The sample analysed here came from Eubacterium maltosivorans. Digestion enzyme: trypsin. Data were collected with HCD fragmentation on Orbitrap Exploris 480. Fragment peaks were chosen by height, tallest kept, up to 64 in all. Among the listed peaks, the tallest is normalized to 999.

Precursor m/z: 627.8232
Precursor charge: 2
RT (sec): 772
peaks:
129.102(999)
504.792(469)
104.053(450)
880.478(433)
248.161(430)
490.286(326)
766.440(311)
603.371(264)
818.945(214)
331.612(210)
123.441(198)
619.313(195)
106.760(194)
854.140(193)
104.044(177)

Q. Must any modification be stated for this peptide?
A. None.

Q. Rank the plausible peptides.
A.
1) MDKNYIIETK | confident

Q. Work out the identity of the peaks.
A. y2 at 248.161, y4 at 490.286, y5 at 603.371, y6 at 766.440, y7 at 880.478, y8++ at 504.792, y1-H2O at 129.102, precursor-NH3++ at 619.313, imm. M at 104.053

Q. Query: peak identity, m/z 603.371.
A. Peak at m/z 603.371, assigned y5: the last 5 residues (IIETK), charge 1+.

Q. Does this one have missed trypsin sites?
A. Missed sites: 1, after K3.

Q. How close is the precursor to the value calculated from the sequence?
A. By calculation the m/z is 627.8236, which means an error of -0.6 ppm.